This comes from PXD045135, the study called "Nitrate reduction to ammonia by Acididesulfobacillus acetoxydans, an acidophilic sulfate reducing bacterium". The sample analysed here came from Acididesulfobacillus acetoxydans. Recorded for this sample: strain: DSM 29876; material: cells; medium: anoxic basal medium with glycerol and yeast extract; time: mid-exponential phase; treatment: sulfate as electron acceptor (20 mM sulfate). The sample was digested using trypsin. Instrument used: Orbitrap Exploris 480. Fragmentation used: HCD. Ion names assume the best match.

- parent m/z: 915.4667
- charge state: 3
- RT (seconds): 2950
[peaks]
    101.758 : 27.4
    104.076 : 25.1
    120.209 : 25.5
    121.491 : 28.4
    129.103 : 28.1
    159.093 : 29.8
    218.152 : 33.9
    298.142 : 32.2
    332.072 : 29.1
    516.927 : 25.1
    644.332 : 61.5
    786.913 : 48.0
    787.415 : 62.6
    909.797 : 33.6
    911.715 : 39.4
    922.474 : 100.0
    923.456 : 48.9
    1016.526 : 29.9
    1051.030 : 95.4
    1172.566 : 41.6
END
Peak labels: y1-H2O (129.103) | imm W (159.093) | y2 (218.152) | int. APE (298.142) | y6 (644.332) | b14²⁺ (786.913) | b14²⁺ iso1 (787.415) | prec-NH3³⁺ (909.797) | b17²⁺ (922.474) | b19²⁺ (1051.030) | y11 (1172.566)
What it could be:
1. QRVDLVAREVYGADGVDWAPEAEAK | 0.60
Neutral mass: 2743.378 Da